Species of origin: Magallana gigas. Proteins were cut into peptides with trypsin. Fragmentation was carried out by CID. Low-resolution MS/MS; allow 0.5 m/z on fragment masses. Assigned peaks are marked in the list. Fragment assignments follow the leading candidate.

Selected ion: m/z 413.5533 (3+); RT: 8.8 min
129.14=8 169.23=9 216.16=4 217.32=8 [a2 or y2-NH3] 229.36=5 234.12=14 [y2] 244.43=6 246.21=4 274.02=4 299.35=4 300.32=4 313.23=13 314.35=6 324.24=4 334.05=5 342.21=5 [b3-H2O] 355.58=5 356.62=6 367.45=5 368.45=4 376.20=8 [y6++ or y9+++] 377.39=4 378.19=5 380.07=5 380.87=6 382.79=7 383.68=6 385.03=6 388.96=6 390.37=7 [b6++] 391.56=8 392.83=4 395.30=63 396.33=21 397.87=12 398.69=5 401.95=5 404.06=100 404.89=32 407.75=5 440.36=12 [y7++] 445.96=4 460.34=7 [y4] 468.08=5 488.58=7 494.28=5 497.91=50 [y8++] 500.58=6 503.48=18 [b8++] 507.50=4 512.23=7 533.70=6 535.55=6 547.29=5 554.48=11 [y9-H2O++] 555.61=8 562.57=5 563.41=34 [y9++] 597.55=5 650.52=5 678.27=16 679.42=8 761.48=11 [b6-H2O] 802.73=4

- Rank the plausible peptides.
  1. LMDKYKPESK (99%)

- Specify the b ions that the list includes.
  b6 and b8.

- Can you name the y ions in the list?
  y2, y4, y7, y8 and y9.

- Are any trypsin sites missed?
  missed=1; after K4.